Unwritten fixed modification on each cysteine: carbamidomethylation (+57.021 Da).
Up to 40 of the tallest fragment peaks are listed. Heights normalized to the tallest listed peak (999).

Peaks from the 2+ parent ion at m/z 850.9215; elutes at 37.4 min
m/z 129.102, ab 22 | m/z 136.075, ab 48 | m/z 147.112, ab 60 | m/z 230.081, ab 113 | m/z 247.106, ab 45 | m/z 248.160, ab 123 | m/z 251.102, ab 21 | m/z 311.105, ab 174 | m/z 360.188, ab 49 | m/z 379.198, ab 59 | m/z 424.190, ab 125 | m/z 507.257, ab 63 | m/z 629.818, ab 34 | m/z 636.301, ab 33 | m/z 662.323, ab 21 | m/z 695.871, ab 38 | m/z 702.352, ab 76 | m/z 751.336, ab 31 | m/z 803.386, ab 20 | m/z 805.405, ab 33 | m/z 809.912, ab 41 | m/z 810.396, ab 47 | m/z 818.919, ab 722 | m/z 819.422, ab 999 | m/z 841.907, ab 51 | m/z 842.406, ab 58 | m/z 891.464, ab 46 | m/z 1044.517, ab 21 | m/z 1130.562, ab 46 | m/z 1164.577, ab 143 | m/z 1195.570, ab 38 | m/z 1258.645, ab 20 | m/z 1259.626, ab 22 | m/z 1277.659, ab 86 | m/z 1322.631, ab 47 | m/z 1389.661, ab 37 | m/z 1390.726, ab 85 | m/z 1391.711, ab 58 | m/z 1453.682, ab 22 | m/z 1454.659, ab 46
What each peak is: 129.102: y(1)-H2O+; 136.075: imm. Y; 147.112: y(1)+; 247.106: b(2)-CH4SO+; 248.160: y(2)+; 311.105: b(2)+; 360.188: b(3)-CH4SO+; 379.198: y(3)+; 424.190: b(3)+; 507.257: y(4)+; 636.301: y(5)+; 695.871: y(12)++; 818.919: p-CH4SO++; 819.422: p-CH4SO++ 13C; 841.907: p-H2O++; 842.406: p-NH3++; 891.464: y(7)+; 1164.577: y(10)+; 1258.645: b(11)-CH4SO+; 1259.626: y(11)-H2O+; 1277.659: y(11)+; 1322.631: b(11)+; 1390.726: y(12)+; 1453.682: b(12)+
Best candidate: YM[Oxidation]ILGTDRVEQMTK
Conf.: 99%
Mods: oxidation on M2
Chemical formula: C72H121N19O24S2
Calculated mass: 1699.8273 Da
Explained intensity: 82%
Protein match: Trafficking kinesin-binding protein 2 (TRAK2, O60296)
Location: 94-107
Neutral mass: 1699.828 Da

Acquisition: In terms of species, the sample is from Homo sapiens. Proteolysis: trypsin. Fragmentation = HCD.